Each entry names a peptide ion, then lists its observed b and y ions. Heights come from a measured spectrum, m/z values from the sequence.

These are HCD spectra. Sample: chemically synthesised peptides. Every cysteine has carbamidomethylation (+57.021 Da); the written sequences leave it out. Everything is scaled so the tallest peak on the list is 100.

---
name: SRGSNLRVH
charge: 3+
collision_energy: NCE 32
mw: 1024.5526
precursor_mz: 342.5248
x: [156.077, 255.145, 386.215, 388.194, 411.246, 502.237, 524.330, 615.321]
int: [100, 9, 34, 9, 9, 10, 5, 11]
ann: ["y1", "y2", "b7^2", "b4", "y3", "b5", "y4", "b6"]

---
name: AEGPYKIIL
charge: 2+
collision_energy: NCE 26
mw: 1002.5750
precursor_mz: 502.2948
x: [132.102, 201.087, 245.186, 258.108, 358.270, 373.744, 380.205, 402.255, 436.747, 486.365, 518.225, 646.320, 649.428, 746.481, 759.404, 803.503, 872.488, 932.545]
int: [47, 47, 25, 9, 1, 14, 5, 21, 3, 5, 3, 14, 7, 10, 100, 56, 53, 1]
ann: ["y1", "b2", "y2", "b3", "y3", "y6^2", "b7^2", "y7^2", "b8^2", "y4", "b5", "b6", "y5", "y6", "b7", "y7", "b8", "y8"]

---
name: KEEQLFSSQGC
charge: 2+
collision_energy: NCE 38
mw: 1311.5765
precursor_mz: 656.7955
x: [179.048, 236.070, 258.145, 314.669, 364.129, 387.187, 388.203, 431.719, 451.161, 475.235, 515.246, 538.193, 628.330, 685.261, 775.398, 862.430, 949.463, 1077.521]
int: [100, 63, 7, 1, 5, 4, 1, 1, 2, 1, 7, 1, 10, 1, 4, 2, 1, 1]
ann: ["y1", "y2", "b2", "b5^2", "y3", "b3", "b6^2", "b7^2", "y4", "b8^2", "b4", "y5", "b5", "y6", "b6", "b7", "b8", "b9"]

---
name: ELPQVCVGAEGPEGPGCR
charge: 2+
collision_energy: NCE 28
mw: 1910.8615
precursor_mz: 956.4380
x: [175.119, 243.134, 335.150, 340.187, 468.245, 489.224, 546.245, 567.314, 673.285, 722.819, 727.344, 772.341, 786.848, 829.362, 835.375, 883.434, 891.917, 954.471, 958.405, 1029.442, 1083.514, 1086.463, 1185.532, 1345.562, 1444.631, 1572.689, 1669.742]
int: [2, 2, 1, 1, 3, 4, 11, 4, 1, 1, 2, 8, 1, 22, 100, 1, 2, 1, 10, 8, 1, 41, 13, 35, 14, 1, 3]
ann: ["y1", "b2", "y2", "b3", "b4", "y4", "y5", "b5", "y13^2", "y14^2", "b6", "y7", "y15^2", "y8", "y16^2", "b8", "y17^2", "b9", "y9", "y10", "b10", "y11", "y12", "y13", "y14", "y15", "y16"]

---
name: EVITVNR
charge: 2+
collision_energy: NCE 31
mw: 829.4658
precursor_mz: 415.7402
x: [175.119, 229.118, 245.143, 289.162, 301.685, 388.230, 489.278, 602.362, 701.430]
int: [11, 14, 2, 16, 2, 29, 100, 68, 2]
ann: ["y1", "b2", "y4^2", "y2", "y5^2", "y3", "y4", "y5", "y6"]

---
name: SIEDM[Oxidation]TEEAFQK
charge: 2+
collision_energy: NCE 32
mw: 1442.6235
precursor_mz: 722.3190
x: [147.113, 201.123, 275.171, 330.166, 422.240, 445.193, 493.277, 500.226, 557.740, 592.228, 622.320, 678.803, 751.362, 852.410, 951.361, 999.445, 1022.398, 1114.472, 1243.515]
int: [28, 100, 31, 10, 49, 10, 56, 5, 1, 3, 47, 1, 40, 56, 3, 18, 1, 35, 44]
ann: ["y1", "b2", "y2", "b3", "y3", "b4", "y4", "y8^2", "y9^2", "b5", "y5", "y11^2", "y6", "y7", "b8", "y8", "b9", "y9", "y10"]

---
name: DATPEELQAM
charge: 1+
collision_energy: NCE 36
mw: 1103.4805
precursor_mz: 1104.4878
x: [150.058, 187.071, 221.095, 288.119, 349.154, 385.172, 462.238, 514.214, 591.281, 643.257, 720.323, 756.341, 817.376, 884.400, 918.424, 955.437]
int: [95, 56, 18, 100, 61, 15, 18, 45, 7, 97, 24, 56, 79, 19, 8, 17]
ann: ["y1", "b2", "y2", "b3", "y3", "b4", "y4", "b5", "y5", "b6", "y6", "b7", "y7", "b8", "y8", "b9"]

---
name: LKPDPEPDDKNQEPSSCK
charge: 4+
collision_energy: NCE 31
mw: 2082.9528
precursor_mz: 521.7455
x: [147.113, 227.637, 242.186, 276.163, 289.634, 307.143, 339.239, 340.684, 394.175, 454.266, 468.874, 481.208, 544.239, 551.319, 568.285, 578.260, 596.767, 614.932, 654.280, 657.630, 680.361, 702.807, 707.303, 753.857, 815.854, 835.361, 873.368, 949.404, 1077.499, 1192.526, 1307.553]
int: [4, 7, 22, 8, 15, 8, 2, 13, 9, 21, 31, 11, 3, 6, 3, 81, 18, 1, 16, 1, 13, 100, 7, 2, 5, 4, 1, 10, 2, 1, 1]
ann: ["y1", "b4^2", "b2", "b5^2", "y5^2", "y2", "b3", "b6^2", "y3", "b4", "y12^3", "y4", "y14^3", "b5", "b10^2", "y5", "y10^2", "y16^3", "y11^2", "y17^3", "b6", "y12^2", "y6", "b13^2", "y14^2", "y7", "y15^2", "y8", "y9", "y10", "y11"]

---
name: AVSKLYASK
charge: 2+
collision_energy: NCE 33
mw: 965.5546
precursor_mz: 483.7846
x: [147.113, 171.113, 234.145, 258.145, 305.182, 355.216, 386.240, 398.732, 448.266, 468.245, 499.324, 581.329, 662.387, 709.424, 733.424, 796.456, 895.525]
int: [48, 35, 50, 6, 21, 7, 2, 28, 16, 34, 6, 45, 4, 17, 4, 100, 4]
ann: ["y1", "b2", "y2", "b3", "y3", "y6^2", "b4", "y7^2", "y8^2", "y4", "b5", "y5", "b6", "y6", "b7", "y7", "y8"]

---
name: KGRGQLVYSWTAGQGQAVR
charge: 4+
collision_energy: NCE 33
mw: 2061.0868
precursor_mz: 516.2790
x: [175.119, 186.124, 274.187, 329.685, 345.224, 358.196, 370.232, 392.549, 393.714, 444.238, 451.764, 473.283, 495.280, 527.305, 530.305, 580.794, 588.320, 626.331, 638.844, 640.389, 658.363, 674.362, 702.873, 715.385, 739.457, 786.422, 887.469, 902.521, 989.553]
int: [61, 1, 14, 2, 39, 2, 14, 3, 5, 3, 15, 15, 28, 3, 100, 9, 22, 3, 18, 6, 24, 9, 3, 65, 12, 32, 6, 6, 3]
ann: ["y1", "b2", "y2", "y6^2", "y3", "y7^2", "b7^2", "b10^3", "y8^2", "y9^2", "b8^2", "y4", "b9^2", "b5", "y5", "y11^2", "b10^2", "y17^3", "b11^2", "b6", "y6", "b12^2", "b13^2", "y7", "b7", "y8", "y9", "b8", "b9"]

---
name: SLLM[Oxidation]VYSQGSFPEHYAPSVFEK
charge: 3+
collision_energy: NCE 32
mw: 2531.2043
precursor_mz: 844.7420
x: [147.113, 201.123, 276.155, 314.207, 423.224, 461.243, 522.292, 539.272, 560.311, 652.320, 706.377, 725.854, 777.414, 797.880, 905.426, 940.477, 986.957, 1036.492, 1077.536, 1110.009, 1303.632, 1450.700, 1594.754, 1809.844]
int: [43, 100, 25, 71, 50, 52, 13, 19, 11, 31, 81, 17, 42, 22, 44, 30, 42, 21, 19, 7, 60, 9, 10, 5]
ann: ["y1", "b2", "y2", "b3", "y3", "b4", "y4", "y9^2", "b5", "y11^2", "y6", "y12^2", "y7", "y14^2", "y16^2", "y8", "y17^2", "y18^2", "y9", "y19^2", "y11", "y12", "y14", "y16"]